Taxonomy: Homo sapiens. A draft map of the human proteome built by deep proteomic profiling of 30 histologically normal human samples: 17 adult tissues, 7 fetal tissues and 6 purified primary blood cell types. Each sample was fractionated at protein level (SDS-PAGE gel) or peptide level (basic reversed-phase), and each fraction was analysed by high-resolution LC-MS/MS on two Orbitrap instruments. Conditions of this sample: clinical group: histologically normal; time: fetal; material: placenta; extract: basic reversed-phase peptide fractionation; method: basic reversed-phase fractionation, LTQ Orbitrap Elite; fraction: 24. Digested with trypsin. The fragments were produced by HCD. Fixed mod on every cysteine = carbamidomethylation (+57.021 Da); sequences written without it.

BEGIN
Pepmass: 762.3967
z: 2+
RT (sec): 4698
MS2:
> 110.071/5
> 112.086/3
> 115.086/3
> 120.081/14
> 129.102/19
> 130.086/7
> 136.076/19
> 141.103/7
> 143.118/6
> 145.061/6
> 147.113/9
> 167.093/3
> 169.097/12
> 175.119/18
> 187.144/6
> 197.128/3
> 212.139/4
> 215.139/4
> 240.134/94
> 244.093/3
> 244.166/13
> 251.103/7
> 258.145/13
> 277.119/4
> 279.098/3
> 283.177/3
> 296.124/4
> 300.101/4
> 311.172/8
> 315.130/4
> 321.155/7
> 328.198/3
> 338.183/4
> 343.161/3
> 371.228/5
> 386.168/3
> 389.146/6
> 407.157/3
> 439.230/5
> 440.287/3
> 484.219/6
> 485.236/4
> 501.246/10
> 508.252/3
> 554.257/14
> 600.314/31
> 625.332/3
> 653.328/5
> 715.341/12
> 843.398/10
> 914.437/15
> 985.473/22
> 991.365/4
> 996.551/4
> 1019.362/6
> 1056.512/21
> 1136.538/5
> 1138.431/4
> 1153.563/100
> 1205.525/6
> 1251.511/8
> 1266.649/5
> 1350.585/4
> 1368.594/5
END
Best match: (carb)-TILPAAAQDVYYR (0.99)
PTMs: carbamylation on the N-terminus | Elemental formula: C69H106N18O21 | Share of listed intensity explained: 70% | Bond coverage: 12 of 12 | Source protein: Dolichyl-diphosphooligosaccharide--protein glycosyltransferase subunit 1 (RPN1, P04843) | Position in protein: 282-294 | Species: Homo sapiens | Measured neutral mass: 1522.779 Da | Order not fixed by the main ion series: none
Ions assigned:
- imm R-NH3, 112.086
- imm Y, 136.076
- int. PA-CO, 141.103
- b1+, 145.061
- int. PA, 169.097
- y1+, 175.119
- b2-H2O+, 240.134
- int. QD, 244.093
- b2+, 258.145
- int. PAAA, 311.172
- int. AQD, 315.130
- y2-NH3+, 321.155
- y2+, 338.183
- int. QDV, 343.161
- b3+, 371.228
- int. AAQD, 386.168
- int. PAAAQ, 439.230
- y3-NH3+, 484.219
- y3+, 501.246
- int. PAAAQD, 554.257
- y4+, 600.314
- y5+, 715.341
- y6+, 843.398
- y7+, 914.437
- y8+, 985.473
- y9+, 1056.512
- y10-NH3+, 1136.538
- y10+, 1153.563
- y11+, 1266.649